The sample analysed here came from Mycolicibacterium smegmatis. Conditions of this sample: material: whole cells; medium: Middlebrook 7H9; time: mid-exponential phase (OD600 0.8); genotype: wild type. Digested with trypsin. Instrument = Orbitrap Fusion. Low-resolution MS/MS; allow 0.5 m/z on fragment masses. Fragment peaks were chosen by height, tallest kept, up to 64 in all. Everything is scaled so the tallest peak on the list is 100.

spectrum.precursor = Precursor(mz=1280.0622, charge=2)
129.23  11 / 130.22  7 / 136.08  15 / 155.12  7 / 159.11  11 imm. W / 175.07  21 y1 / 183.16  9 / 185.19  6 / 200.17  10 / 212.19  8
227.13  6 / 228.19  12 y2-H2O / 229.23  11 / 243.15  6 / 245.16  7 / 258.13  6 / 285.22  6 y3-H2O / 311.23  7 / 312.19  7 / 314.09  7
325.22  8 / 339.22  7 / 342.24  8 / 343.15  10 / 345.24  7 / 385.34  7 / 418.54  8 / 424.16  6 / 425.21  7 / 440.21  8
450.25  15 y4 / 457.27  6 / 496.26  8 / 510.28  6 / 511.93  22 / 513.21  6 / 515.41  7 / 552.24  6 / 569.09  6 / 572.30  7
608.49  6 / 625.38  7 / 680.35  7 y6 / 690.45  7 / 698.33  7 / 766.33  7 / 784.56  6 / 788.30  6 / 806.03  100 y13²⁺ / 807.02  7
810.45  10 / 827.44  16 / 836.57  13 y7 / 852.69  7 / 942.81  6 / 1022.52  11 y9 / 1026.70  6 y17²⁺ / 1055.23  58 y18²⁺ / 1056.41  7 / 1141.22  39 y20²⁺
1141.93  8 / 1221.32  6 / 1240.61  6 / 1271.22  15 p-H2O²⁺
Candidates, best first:
  YDGDGNLVDWWTDADRTEFGAR - 90%
Modifications: none
Chemical formula: C112H155N31O39
Calculated monoisotopic mass: 2558.1098 Da
Mass error: +0.0 ppm
Explained intensity: 44%
Bond coverage: 9 of 21
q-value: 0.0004
Source protein: PgPepO oligopeptidase Metallo peptidase MEROPS family M13 (MSMEI_0227, I7FCS2)
Residues: 512-533
Taxon: Mycolicibacterium smegmatis
Order not fixed by the main ion series: Y1-D2, G3-D4, N6-D9, W10-D13, A14-D15, T17-E18, F19-A21